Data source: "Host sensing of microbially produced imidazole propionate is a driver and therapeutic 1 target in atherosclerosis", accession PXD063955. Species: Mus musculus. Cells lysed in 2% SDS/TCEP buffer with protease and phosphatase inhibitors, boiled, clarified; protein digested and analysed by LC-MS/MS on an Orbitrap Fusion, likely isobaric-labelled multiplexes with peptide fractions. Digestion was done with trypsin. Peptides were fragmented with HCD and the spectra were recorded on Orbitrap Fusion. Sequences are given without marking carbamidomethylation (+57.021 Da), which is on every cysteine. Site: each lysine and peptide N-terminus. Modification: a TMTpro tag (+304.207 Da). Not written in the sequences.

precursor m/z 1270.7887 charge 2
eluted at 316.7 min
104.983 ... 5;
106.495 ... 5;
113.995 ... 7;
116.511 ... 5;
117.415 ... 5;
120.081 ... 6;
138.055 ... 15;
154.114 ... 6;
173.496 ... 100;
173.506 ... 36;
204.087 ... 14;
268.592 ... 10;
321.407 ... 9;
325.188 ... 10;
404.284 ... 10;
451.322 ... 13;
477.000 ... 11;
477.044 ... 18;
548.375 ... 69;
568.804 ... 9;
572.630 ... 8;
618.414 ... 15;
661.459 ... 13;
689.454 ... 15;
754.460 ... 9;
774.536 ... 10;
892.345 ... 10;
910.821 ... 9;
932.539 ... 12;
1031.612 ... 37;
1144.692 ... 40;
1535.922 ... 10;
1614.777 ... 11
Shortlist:
1) VTIAQ[+0.9840]GGVLPNIQAVLLPK 95%
Mods: deamidation on Q5 | Molecular formula: C105[13C]14H204N24[15N]4O31 | Matched intensity: 43% | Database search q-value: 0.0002 | Measured neutral mass: 2539.563 Da
Explained peaks:
* 325.188 = internal LPN
* 404.284 = b1
* 451.322 = y1
* 548.375 = y2
* 618.414 = b3
* 661.459 = y3
* 689.454 = b4
* 774.536 = y4
* 932.539 = b7
* 1031.612 = b8
* 1144.692 = b9